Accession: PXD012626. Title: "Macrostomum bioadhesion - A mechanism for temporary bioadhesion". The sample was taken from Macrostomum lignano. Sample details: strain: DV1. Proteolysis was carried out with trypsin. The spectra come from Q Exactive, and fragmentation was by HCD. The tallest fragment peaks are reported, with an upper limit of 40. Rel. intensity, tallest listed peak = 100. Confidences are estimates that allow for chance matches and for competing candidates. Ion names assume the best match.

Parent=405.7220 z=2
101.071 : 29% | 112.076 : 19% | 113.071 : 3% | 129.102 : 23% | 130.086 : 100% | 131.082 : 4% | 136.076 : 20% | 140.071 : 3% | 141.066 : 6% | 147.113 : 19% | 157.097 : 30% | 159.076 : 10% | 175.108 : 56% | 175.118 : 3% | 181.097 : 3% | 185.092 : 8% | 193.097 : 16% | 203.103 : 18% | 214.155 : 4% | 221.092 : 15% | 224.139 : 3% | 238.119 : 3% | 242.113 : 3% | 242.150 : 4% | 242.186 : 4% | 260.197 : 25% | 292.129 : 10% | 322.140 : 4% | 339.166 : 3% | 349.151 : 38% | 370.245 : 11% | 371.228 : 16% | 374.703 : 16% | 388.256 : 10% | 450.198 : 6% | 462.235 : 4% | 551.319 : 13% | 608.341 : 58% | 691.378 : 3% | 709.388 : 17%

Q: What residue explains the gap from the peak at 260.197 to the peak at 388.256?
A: For a gap of 128.059, the match is glutamine (Q), with residue mass 128.059.

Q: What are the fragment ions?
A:
101.071,imm Q
129.102,y1-H2O
130.086,y1-NH3
131.082,internal-TG-CO
136.076,imm Y
141.066,internal-TG-H2O
147.113,y1
159.076,internal-TG
175.108,a2
185.092,b2-H2O
193.097,internal-GY-CO
203.103,b2
214.155,internal-QL-CO
221.092,internal-GY
242.113,b3-H2O
242.150,internal-QL
242.186,y2-H2O
260.197,y2
292.129,internal-YQ
322.140,internal-TGY
349.151,internal-GYQ
370.245,y3-H2O
371.228,y3-NH3
388.256,y3
450.198,internal-TGYQ
462.235,internal-GYQL
551.319,y4
608.341,y5
691.378,y6-H2O
709.388,y6

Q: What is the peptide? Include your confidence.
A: TTGYQLK (firm)

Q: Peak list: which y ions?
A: y1, y2, y3, y4, y5 and y6.

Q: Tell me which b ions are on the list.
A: b2.

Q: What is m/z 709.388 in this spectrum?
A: The signal at m/z 709.388 corresponds to y6, namely the last 6 residues (TGYQLK), charge 1+.